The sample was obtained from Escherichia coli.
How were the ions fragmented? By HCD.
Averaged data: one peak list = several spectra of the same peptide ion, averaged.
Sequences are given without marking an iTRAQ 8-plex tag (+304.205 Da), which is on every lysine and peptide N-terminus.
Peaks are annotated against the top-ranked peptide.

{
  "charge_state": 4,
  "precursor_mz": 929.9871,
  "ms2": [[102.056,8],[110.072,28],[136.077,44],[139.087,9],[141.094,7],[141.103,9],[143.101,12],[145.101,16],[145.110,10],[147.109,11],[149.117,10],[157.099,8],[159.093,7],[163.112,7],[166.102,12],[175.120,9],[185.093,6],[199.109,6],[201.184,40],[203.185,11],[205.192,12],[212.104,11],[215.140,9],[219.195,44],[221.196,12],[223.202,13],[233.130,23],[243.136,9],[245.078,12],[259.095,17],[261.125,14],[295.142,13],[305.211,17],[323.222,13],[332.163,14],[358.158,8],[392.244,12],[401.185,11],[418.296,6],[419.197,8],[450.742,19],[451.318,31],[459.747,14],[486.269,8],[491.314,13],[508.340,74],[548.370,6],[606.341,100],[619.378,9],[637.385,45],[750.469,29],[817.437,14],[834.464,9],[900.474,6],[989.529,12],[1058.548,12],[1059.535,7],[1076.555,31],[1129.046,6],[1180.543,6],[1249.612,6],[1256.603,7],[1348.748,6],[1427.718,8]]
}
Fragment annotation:
- immonium E, 102.056
- immonium H, 110.072
- immonium Y, 136.077
- int(SP-CO), 157.099
- int(SP), 185.093
- int(PN), 212.104
- int(EI-CO), 215.140
- int(PY-CO), 233.130
- int(EI), 243.136
- int(DE), 245.078
- int(PY), 261.125
- cleaved tag, 305.211
- int(PYA), 332.163
- int(IDE), 358.158
- b1, 392.244
- int(ASPY), 419.197
- y1, 451.318
- b2, 491.314
- y2, 508.340
- b3, 606.341
- y3-H2O, 619.378
- y3, 637.385
- y4, 750.469
- b5, 817.437
- b6-H2O, 900.474
- b7, 989.529
- b8-H2O, 1058.548
- b8-NH3, 1059.535
- b8, 1076.555
Leading candidate: SVDPNTASPYASYLQYGHIAGIDEILEGK (90%)
PTMs: only the fixed ones
Molecular formula: C153[13C]14H258N40[15N]2O53